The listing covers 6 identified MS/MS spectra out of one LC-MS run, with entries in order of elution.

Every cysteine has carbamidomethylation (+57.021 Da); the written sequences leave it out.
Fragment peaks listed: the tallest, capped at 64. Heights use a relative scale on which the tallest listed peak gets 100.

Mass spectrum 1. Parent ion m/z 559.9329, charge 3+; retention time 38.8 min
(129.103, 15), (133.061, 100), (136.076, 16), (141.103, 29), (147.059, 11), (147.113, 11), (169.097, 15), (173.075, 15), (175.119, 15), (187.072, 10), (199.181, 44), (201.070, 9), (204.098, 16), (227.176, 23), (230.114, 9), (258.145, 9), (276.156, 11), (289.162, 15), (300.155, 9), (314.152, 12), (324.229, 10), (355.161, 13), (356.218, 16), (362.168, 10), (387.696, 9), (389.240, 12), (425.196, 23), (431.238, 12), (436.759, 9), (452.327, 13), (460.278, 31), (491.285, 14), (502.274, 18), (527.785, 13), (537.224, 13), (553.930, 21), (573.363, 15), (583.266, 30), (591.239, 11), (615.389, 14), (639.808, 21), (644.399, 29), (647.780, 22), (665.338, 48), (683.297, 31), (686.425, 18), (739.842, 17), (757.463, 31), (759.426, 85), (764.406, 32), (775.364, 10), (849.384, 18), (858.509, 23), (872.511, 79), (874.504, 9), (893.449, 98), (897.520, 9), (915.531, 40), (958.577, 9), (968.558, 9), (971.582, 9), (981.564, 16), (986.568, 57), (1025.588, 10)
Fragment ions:
175.12  y1
387.70  y6++
553.93  prec-H2O+++
583.27  y9++
639.81  y10++
775.36  y13++
Peptide: QDGVIFEDQEADRR
Match confidence: probable
Probably co-isolated: IIEVYAANAR (2+), giving b2 227.18, b3 356.22, y4 431.24, y5 502.27, y6 665.34, y7 764.41, y8 893.45

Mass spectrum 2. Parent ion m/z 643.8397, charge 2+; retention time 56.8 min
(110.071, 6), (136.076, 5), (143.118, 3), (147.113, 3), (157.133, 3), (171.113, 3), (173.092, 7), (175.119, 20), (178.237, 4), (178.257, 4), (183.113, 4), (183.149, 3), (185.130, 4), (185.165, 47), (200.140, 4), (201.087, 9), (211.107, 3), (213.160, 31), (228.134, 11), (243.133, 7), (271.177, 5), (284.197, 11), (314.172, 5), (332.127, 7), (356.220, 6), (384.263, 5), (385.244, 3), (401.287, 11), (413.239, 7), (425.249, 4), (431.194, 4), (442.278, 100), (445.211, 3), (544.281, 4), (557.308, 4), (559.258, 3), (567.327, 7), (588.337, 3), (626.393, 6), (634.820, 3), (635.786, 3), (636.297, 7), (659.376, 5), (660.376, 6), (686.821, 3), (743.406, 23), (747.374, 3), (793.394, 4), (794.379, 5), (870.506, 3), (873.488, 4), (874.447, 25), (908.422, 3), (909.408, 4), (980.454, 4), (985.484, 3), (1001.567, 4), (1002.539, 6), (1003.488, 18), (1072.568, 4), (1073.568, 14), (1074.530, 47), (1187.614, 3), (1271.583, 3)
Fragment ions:
143.12  internal GI-CO
157.13  internal LA-CO
171.11  internal GI
173.09  internal AE-CO
175.12  y1
185.13  internal LA
185.17  a2
201.09  internal AE
213.16  b2
271.18  y2-NH3
284.20  b3
314.17  internal LAE
332.13  internal AEM
385.24  a4
413.24  b4
425.25  y4-NH3
431.19  internal AEMV
442.28  y4
445.21  internal LAEM
544.28  b5
557.31  y5
743.41  y7
874.45  y8
985.48  y9-H2O
1003.49  y9
1074.53  y10
1187.61  y11
Peptide: VLAEMVSDPGIR
Match confidence: probable

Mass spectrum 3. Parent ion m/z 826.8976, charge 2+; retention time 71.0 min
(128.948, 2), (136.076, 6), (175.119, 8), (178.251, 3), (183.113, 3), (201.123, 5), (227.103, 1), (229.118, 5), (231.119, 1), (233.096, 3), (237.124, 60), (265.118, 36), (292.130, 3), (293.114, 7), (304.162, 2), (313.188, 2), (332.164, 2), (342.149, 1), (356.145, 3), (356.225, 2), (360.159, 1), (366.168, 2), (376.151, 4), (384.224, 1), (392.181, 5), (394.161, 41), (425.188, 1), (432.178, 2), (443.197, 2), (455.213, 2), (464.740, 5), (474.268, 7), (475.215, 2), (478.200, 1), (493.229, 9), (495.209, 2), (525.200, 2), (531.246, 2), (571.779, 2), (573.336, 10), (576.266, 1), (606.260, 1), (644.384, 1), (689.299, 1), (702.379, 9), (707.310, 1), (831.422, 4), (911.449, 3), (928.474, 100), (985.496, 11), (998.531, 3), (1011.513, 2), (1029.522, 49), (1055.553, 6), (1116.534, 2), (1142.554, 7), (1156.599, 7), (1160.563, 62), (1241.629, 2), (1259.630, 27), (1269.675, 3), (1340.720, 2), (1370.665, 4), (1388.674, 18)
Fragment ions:
136.08  Imm-Y
175.12  y1
201.12  internal EV-CO
227.10  internal PE
229.12  internal EV
233.10  internal MT
237.12  a2
265.12  b2
293.11  internal YE
304.16  y2
332.16  internal VMT
342.15  internal EVM-H2O
356.15  internal PEE
360.16  internal EVM
366.17  a3
376.15  b3-H2O
392.18  internal YEV
394.16  b3
455.21  internal PEEV
464.74  y8++
474.27  y4
475.22  b4-H2O
493.23  b4
571.78  y10-H2O++
573.34  y5
606.26  b5-H2O
702.38  y6
707.31  b6-H2O
831.42  y7
911.45  y8-NH3
928.47  y8
1011.51  y9-H2O
1029.52  y9
1142.55  y10-H2O
1160.56  y10
1241.63  y11-H2O
1259.63  y11
1370.67  y12-H2O
1388.67  y12
Peptide: TYEVMTPEEVGLER
Match confidence: secure

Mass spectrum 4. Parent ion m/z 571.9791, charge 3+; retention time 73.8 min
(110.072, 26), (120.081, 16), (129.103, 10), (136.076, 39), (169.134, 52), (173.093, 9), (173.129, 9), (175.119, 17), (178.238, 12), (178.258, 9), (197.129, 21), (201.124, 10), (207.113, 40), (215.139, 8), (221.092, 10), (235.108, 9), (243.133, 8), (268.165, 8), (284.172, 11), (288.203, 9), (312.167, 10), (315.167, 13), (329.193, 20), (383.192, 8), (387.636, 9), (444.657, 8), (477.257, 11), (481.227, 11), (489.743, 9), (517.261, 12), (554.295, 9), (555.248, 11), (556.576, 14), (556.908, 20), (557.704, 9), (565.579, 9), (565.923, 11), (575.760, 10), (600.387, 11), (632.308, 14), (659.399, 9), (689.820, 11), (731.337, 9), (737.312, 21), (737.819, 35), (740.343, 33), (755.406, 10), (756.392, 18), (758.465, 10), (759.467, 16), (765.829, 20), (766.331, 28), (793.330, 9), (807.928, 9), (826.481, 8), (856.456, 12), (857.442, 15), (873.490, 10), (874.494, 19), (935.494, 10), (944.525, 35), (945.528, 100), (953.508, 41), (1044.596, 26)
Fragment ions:
110.07  Imm-H
129.10  y1-H2O
136.08  Imm-Y
221.09  b2
284.17  y2
477.26  y9++
755.41  y7
856.46  y8
935.49  y9-H2O
953.51  y9
Peptide: YGISINLPTSGVIDHK
Match confidence: probable

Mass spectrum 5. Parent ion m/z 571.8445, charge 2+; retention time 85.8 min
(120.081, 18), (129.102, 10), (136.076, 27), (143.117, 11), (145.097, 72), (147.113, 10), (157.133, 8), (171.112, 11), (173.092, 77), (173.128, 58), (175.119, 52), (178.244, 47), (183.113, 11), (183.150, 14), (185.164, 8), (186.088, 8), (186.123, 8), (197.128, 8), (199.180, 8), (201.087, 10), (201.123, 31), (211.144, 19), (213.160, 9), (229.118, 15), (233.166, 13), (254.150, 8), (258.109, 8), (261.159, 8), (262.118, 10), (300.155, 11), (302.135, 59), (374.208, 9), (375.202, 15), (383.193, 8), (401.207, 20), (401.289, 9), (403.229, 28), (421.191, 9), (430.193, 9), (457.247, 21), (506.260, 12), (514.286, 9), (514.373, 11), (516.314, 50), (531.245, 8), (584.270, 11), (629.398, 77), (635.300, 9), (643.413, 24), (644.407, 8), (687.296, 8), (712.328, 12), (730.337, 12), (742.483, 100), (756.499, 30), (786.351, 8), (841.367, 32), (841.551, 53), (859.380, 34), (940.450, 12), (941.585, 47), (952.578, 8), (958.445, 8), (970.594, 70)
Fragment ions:
145.10  a2
173.09  b2
175.12  y1
185.16  internal VL-CO
201.09  internal AE
201.12  internal EV-CO
213.16  internal VL
229.12  internal EV
300.16  internal AEV
302.14  b3
383.19  b4-H2O
401.21  b4
403.23  y3
514.29  b5
516.31  y4
629.40  y5
742.48  y6
841.55  y7
952.58  y8-H2O
970.59  y8
Peptide: TAEVLLILDR
Match confidence: secure

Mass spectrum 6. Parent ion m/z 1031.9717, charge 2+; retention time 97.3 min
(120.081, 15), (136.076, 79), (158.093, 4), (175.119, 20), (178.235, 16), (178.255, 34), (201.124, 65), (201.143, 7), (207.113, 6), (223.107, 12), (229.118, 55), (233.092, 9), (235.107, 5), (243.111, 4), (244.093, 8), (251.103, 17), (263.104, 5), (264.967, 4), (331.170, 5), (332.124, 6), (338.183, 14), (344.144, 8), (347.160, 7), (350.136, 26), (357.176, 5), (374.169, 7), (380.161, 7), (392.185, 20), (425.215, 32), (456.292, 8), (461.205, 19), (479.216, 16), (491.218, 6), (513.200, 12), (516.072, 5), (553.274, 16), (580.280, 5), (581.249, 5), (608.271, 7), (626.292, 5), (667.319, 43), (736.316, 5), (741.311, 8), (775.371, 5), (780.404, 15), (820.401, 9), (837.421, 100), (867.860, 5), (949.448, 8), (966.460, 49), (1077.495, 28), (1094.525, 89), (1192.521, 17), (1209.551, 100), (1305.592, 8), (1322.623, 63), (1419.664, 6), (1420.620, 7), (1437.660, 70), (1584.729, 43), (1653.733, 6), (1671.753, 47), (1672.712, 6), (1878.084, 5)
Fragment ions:
120.08  Imm-F
136.08  Imm-Y
158.09  y1-NH3
175.12  y1
201.12  a2
207.11  internal SF-CO
223.11  internal YS-CO
229.12  b2
233.09  internal YS-H2O
235.11  internal SF
243.11  internal NQ
244.09  internal DQ
251.10  internal YS
263.10  internal FD
332.12  internal SFD-H2O
338.18  y2
344.14  internal DLD
350.14  internal SFD
357.18  internal LDQ
374.17  b3-H2O
392.19  b3
425.22  y3
461.21  b4-H2O
479.22  b4
513.20  internal YSFD
553.27  y4
608.27  b5-H2O
667.32  y5
741.31  b6
780.40  y6
820.40  y7-NH3
837.42  y7
949.45  y8-NH3
966.46  y8
1077.50  y9-NH3
1094.53  y9
1192.52  y10-NH3
1209.55  y10
1322.62  y11
1419.66  y12-H2O
1420.62  y12-NH3
1437.66  y12
1584.73  y13
1653.73  y14-H2O
1671.75  y14
Peptide: DLYSFDLDQEGLNQSYR
Match confidence: secure

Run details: Source species: Moorella thermoacetica ATCC 39073. Experimental condition: strain: ATCC 39073. Proteolysis: trypsin. Mass spectrometer Orbitrap Fusion Lumos, fragmentation HCD.